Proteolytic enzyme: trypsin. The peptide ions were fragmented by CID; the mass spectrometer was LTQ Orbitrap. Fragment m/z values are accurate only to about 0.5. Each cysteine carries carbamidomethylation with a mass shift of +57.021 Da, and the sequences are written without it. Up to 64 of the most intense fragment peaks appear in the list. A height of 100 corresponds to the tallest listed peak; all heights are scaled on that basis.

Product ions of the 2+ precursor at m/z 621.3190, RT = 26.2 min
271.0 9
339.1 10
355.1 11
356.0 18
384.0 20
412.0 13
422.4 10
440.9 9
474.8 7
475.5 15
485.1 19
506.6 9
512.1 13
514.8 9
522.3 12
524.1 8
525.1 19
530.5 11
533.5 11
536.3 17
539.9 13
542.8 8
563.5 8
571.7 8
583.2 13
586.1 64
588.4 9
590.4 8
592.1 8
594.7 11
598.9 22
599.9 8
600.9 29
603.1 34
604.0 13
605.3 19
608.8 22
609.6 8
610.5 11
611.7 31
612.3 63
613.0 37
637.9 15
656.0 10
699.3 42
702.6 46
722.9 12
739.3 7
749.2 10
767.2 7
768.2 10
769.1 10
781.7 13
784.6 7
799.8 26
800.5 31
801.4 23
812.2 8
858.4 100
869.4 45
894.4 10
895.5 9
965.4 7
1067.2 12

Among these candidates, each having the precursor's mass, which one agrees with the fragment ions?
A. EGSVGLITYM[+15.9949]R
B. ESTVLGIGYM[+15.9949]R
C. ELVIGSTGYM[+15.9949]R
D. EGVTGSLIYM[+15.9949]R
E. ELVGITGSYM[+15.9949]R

Option A, EGSVGLITYM[+15.9949]R.

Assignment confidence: 99%
Annotation: b4-H2O at 355.1, b5-H2O at 412.0, y3 at 485.1, y4 at 586.1, precursor-H2O 2+ at 612.3, precursor-NH3 2+ at 613.0, y5 at 699.3, b8-H2O at 739.3, y6 at 812.2, y7 at 869.4